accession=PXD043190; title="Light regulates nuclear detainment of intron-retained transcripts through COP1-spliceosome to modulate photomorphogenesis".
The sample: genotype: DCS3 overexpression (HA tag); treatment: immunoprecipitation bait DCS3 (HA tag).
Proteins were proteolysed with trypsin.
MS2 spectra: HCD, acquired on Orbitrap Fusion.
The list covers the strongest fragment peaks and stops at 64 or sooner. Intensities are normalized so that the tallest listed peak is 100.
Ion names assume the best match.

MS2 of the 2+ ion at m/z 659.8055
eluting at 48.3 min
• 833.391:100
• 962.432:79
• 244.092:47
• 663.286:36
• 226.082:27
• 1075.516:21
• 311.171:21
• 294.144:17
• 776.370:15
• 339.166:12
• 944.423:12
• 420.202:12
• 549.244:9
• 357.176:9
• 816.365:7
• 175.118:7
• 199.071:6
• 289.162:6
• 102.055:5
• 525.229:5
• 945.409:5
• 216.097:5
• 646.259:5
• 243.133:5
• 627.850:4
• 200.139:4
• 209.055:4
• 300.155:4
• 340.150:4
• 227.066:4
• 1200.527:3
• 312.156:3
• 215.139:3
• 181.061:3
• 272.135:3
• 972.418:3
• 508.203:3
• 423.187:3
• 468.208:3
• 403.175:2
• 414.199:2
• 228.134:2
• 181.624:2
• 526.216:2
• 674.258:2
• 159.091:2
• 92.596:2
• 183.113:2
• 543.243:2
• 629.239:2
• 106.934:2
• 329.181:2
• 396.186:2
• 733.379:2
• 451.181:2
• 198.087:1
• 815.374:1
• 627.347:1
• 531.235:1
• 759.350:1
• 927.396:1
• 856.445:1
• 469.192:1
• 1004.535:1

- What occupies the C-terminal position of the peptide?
  Arginine, R.

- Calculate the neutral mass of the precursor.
  In daltons, 1317.596, from (m/z − 1.00728) × 2.

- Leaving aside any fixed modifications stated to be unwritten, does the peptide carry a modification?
  No modifications to list.

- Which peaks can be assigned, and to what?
    833.391 y7
  962.432 y8
  244.092 b2
  663.286 y5
  226.082 b2-H2O
  1075.516 y9
  776.370 y6
  339.166 b3-H2O
  944.423 y8-H2O
  420.202 y3
  549.244 y4
  357.176 b3
  816.365 y7-NH3
  175.118 y1
  289.162 y2
  102.055 a1
  525.229 b5-H2O
  945.409 y8-NH3
  216.097 a2
  646.259 y5-NH3
  243.133 internal IE
  200.139 internal NI-CO
  300.155 internal IEG
  340.150 b3-NH3
  227.066 b2-NH3
  215.139 internal IE-CO
  272.135 y2-NH3
  468.208 b4-H2O
  403.175 y3-NH3
  414.199 internal NIEG
  228.134 internal NI
  526.216 b5-NH3
  543.243 b5
  329.181 a3
  815.374 y7-H2O
  531.235 y4-H2O
  759.350 y6-NH3
  469.192 b4-NH3

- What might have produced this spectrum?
  ENIEGLNEMNR
Confidence in the match: 99%

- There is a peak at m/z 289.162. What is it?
  The ion y2 gives the peak at m/z 289.162; it corresponds to the last 2 residues (NR), charge 1+.

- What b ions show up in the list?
  b2, b3 and b5.

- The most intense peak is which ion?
  mz=833.391; ion=y7; description=the last 7 residues (GLNEMNR), charge 1+